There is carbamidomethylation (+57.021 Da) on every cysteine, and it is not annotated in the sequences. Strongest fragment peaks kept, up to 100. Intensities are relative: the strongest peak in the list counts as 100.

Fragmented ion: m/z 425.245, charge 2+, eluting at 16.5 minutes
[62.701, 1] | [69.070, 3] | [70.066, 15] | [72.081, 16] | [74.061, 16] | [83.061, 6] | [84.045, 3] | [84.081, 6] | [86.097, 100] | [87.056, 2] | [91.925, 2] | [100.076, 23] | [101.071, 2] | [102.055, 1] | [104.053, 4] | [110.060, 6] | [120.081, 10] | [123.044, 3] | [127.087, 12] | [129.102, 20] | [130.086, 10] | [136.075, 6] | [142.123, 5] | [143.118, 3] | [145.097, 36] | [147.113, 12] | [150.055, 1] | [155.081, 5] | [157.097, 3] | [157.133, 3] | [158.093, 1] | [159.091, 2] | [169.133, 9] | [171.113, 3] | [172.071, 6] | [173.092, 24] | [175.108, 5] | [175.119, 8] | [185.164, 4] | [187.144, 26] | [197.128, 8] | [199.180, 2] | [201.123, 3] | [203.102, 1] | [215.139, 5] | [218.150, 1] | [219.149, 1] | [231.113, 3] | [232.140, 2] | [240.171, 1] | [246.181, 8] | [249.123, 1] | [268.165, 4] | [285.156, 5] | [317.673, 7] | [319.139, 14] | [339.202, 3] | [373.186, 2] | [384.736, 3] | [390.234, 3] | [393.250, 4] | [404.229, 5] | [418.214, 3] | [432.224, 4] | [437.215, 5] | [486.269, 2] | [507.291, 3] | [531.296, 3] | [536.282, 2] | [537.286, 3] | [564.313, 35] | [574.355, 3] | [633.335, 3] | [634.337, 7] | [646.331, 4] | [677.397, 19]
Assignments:
imm L/I	86.097
a2	145.097
y5	564.313
TI-CO internal	187.144
b2	173.092
y1-H2O	129.102
y6	677.397
imm T	74.061
imm V	72.081
GNF internal	319.139
y1	147.113
y1-NH3	130.086
imm F	120.081
TI-H2O internal	197.128
y2	246.181
GN internal	172.071
imm K-NH3	84.081
b2-H2O	155.081
IGN internal	285.156
TI internal	215.139
b3-H2O	268.165
y3	393.250
IGNF internal	432.224
y6^2	339.202
IG-CO internal	143.118
IG internal	171.113
y4	507.291
imm N	87.056
Best match: ATIGNFVK
Assignment confidence: high
Modifications: none | Chemical formula: C39H64N10O11 | Matched intensity: 67% | From protein: Iron-containing alcohol dehydrogenase (Cthe_0101, A3DBL3) | Protein positions: 368-375 | Protein's organism: Acetivibrio thermocellus

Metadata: Digestion of the proteins employed trypsin. These are HCD spectra acquired on Q Exactive.